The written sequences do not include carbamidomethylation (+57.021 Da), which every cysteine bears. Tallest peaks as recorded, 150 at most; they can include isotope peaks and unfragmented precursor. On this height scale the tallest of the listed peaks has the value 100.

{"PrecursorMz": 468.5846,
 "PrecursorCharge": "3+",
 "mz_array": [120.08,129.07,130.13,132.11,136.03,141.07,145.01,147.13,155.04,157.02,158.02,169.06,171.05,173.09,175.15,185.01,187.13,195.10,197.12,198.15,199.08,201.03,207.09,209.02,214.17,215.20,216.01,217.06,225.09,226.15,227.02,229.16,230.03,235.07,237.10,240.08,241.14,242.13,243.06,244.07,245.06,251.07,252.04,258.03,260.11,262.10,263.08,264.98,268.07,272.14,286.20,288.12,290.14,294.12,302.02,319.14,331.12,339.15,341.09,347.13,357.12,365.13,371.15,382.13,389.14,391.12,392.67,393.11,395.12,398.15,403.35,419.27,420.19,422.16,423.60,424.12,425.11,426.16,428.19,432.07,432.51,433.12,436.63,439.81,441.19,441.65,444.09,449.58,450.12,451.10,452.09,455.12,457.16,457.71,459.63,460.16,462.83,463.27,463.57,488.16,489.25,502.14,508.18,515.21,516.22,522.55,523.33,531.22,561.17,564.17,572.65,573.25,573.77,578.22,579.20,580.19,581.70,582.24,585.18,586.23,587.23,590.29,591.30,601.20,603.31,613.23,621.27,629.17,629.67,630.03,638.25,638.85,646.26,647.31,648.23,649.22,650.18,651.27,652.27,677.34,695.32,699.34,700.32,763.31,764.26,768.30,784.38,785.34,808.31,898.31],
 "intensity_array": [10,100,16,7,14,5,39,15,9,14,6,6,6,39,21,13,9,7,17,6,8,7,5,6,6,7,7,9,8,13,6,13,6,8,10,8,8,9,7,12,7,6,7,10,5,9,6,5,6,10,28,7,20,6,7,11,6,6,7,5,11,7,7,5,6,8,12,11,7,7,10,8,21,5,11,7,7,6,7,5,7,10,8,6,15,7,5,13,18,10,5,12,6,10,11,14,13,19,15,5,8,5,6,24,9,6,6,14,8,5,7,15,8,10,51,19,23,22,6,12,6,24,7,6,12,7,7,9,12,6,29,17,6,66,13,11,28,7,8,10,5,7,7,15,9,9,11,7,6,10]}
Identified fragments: 136.03 is immonium Y | 175.15 is y1 | 242.13 is b2 | 262.10 is y2 | 319.14 is y3 | 392.67 is y8 2+ | 420.19 is y4 | 462.83 is parent-H2O 3+ | 531.22 is y10 2+ | 581.70 is y11 2+ | 590.29 is y6 | 591.30 is y6 isotope | 603.31 is b5-NH3 | 638.25 is y12 2+ | 647.31 is y7 | 648.23 is y7 isotope | 784.38 is y8 | 785.34 is y8 isotope | 898.31 is y9
Suggested sequence: KLTYNHGGITGSR 99%
Calculated mass: 1402.7317 Da
Mass error: +0.2 ppm
Backbone bonds with an ion: 11 of 12
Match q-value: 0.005
Source protein: IgGFc-binding protein (FCGBP, Q9Y6R7)
Taxon: Homo sapiens
Measured neutral mass: 1402.732 Da
Specificity: one end was not made by the enzyme

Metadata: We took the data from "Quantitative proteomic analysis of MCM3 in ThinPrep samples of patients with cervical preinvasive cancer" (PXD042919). The sample material stems from Homo sapiens. The sample: material: cervical cytology cells (ThinPrep liquid-based sample); method: Orbitrap Fusion Lumos, DDA. Cleavage enzyme: trypsin. The fragment scans are low resolution (about ±0.5 m/z).